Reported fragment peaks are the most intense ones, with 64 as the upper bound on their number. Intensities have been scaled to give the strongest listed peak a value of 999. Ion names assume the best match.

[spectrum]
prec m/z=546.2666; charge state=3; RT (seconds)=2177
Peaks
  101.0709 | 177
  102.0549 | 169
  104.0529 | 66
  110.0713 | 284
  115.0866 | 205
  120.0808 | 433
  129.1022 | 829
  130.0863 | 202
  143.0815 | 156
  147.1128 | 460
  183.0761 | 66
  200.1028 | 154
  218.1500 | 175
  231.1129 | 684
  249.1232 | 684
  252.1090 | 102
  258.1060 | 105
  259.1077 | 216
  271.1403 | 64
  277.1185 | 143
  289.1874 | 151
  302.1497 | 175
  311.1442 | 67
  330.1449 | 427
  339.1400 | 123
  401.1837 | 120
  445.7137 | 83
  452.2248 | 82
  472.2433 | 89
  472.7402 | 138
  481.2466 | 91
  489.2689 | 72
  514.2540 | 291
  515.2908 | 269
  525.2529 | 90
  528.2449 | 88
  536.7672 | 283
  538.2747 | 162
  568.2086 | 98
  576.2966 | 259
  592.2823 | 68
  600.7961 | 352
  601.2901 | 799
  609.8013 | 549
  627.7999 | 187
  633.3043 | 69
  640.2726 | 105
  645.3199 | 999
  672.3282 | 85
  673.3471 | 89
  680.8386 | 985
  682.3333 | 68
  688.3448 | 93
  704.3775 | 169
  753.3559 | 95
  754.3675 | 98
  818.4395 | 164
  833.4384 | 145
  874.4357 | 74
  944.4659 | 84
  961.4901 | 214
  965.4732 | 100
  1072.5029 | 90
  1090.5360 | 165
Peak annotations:
y12++ 645.32
y13++ 680.84
y1-H2O 129.10
y11-NH3++ 601.29
a2 249.12
y11++ 609.80
y1 147.11
immonium F 120.08
b3-H2O 330.14
y11-H2O++ 600.80
y10-H2O++ 536.77
y6 576.30
b2-H2O 259.11
y9 961.49
internal AA-CO 115.09
y1-NH3 130.09
immonium Q 101.07
y2 218.15
a1 102.05
y10 1090.54
internal AA 143.08
internal AQ 200.10
y3 289.19
y8 833.44
b2 277.12
y9-NH3++ 472.74
b4-H2O 401.18
internal QE 258.11
y14++ 754.37
y9++ 481.25
y5-NH3 472.24
y13-NH3++ 672.33
y9-NH3 944.47
y5 489.27
internal AAQ 271.14
Rank 1: EFAAQEQEKSAEAAK 99%
Molecular formula: C69H109N19O27
Intensity explained: 71%
Bonds covered: 12 of 14
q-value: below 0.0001

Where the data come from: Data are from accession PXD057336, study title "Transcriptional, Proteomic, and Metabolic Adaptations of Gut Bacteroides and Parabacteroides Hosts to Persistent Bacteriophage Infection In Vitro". The protease here was trypsin. The fragmentation method was HCD, and the measurements were made on Orbitrap Exploris 480.